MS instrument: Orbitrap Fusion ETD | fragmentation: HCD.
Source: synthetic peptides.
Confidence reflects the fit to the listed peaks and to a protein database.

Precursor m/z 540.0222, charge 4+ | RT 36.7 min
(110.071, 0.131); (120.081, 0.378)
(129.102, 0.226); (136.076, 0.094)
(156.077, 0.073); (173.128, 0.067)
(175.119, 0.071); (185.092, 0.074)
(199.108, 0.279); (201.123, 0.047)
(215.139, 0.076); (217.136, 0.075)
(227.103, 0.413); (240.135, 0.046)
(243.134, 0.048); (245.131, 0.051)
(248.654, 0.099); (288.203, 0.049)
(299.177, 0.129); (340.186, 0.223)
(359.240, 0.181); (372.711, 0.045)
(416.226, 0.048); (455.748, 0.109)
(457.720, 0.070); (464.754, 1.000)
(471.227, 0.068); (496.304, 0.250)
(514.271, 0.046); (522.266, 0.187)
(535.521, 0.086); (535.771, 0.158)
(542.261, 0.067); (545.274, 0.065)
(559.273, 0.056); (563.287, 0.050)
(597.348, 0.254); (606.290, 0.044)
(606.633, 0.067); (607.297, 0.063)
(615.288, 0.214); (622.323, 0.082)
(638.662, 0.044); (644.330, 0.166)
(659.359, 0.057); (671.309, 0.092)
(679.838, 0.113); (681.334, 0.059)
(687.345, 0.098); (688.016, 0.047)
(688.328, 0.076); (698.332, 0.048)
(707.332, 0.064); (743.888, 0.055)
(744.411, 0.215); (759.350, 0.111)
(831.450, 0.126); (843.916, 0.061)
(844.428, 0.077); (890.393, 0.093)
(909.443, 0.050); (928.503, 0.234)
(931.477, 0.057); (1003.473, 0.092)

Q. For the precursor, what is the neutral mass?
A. 2156.060 Da [(m/z − 1.00728) × 4].

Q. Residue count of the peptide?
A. The peptide has 19 residues.

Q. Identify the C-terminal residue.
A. R, arginine.

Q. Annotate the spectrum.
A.
464.754	y8++
227.103	b2
120.081	imm(F)
199.108	a2
597.348	y5
496.304	y4
928.503	y8
340.186	b3
744.411	y6
615.288	b11++
522.266	y9++
359.240	y3
644.330	y17+++
535.771	precursor-NH3++++
110.071	imm(H)
299.177	y5++
831.450	y7
679.838	y12++
455.748	y8-H2O++
248.654	y4++
687.345	y18+++
671.309	b6
535.521	precursor-H2O++++
622.323	y11++
844.428	y15++ M+1
215.139	int EL-CO
217.136	int LM-CO
185.092	int PS
175.119	y1
457.720	b8++
471.227	b4
606.633	y16+++
173.128	int SL-CO
542.261	b5
707.332	b13++
843.916	y15++
743.888	y13++
245.131	int LM
909.443	y16++
288.203	y2
243.134	int EL
698.332	b13-H2O++
416.226	y7++
201.123	int SL
514.271	a5
372.711	y6++
606.290	b11-H2O++

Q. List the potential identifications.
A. PELMAEKDSLDPSFTHALR
Probability correct: 0.99

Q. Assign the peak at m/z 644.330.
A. m/z 644.330 is y17+++: the last 17 residues (LMAEKDSLDPSFTHALR), charge 3+.

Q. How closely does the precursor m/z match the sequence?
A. The calculated value is m/z 540.0216, and the resulting error is +1.2 ppm.

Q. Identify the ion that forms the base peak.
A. m/z 464.754 is labelled y8++, which refers to the last 8 residues (PSFTHALR), charge 2+.